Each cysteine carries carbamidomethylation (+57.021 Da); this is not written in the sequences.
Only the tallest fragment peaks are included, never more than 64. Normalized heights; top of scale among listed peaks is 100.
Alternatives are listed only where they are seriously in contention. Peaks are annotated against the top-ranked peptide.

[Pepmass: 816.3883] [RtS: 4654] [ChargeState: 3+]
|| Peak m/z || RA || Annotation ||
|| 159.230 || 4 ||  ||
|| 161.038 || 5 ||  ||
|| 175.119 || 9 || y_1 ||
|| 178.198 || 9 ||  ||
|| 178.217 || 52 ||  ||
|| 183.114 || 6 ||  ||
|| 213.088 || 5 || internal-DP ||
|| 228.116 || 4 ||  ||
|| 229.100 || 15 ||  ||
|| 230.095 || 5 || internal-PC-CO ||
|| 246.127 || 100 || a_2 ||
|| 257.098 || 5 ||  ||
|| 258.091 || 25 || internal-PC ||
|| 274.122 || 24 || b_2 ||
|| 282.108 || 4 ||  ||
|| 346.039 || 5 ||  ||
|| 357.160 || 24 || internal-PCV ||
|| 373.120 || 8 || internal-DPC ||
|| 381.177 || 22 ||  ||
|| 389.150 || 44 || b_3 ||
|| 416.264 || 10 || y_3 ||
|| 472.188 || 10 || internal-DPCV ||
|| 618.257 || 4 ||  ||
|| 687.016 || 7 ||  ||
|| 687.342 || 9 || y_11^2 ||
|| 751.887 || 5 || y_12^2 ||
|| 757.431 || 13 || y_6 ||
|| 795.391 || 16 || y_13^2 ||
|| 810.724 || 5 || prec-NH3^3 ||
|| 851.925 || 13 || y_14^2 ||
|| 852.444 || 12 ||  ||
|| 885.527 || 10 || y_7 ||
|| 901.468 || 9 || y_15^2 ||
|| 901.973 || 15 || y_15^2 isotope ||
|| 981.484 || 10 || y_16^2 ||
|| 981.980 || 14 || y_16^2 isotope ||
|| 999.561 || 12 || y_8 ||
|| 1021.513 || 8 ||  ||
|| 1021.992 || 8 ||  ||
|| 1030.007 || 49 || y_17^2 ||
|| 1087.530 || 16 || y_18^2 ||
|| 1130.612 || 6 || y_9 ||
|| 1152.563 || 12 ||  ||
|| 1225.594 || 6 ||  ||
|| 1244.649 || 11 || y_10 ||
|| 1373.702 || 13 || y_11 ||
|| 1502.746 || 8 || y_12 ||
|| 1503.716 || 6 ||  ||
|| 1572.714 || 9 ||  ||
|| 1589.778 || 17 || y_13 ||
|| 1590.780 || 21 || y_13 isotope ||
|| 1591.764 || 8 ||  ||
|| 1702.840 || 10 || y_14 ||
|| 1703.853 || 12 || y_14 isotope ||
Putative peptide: CLDPCVISEENMNKNNIQLR, 99%
Calculated monoisotopic mass: 2446.1403 Da | Intensity explained: 73% | Bonds covered: 15 of 19 | Neutral mass: 2446.143 Da | Order taken from the database: C1-L2, N15-I17, Q18-L19

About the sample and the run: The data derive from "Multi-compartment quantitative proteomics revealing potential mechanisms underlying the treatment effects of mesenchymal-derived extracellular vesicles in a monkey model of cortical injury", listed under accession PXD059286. Organism: Macaca mulatta. Proteins were subjected to digestion with trypsin. The spectra come from Orbitrap Fusion Lumos, and fragmentation was by HCD.